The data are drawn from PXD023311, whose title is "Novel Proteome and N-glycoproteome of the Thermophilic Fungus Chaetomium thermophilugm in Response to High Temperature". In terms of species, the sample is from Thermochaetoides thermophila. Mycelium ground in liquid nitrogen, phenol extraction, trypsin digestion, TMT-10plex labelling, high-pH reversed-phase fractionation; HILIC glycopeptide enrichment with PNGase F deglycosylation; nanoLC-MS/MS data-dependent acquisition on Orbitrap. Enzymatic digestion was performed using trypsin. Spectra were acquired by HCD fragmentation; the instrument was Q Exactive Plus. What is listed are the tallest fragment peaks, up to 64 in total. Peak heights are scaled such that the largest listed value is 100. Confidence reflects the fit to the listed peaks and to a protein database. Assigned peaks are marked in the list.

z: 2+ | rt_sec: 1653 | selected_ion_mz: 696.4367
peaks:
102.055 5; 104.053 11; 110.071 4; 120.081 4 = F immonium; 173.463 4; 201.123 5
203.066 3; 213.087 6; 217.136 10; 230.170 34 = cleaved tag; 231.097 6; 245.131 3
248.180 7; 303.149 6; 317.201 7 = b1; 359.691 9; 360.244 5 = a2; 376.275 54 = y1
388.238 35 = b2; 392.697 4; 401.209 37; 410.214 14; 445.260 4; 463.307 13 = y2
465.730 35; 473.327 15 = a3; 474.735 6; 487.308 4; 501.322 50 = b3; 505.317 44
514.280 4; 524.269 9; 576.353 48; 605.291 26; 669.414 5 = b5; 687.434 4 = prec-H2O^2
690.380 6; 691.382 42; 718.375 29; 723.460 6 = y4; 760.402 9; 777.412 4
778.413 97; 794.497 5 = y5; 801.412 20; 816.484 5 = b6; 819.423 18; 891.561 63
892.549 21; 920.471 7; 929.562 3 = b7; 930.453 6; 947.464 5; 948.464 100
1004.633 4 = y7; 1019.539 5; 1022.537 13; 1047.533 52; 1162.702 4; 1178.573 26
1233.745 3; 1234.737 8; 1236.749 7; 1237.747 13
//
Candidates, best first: {"[TMT6plex]-SAIPAFLSK[TMT6plex]": "99%"}
Error: -0.1 ppm; Share of listed intensity explained: 22%; Cleavages seen: 8 of 8; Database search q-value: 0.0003; Protein: Glutathione synthetase (CTHT_0023990, G0S540); Location: 411-419; Residues whose order the peaks leave open: none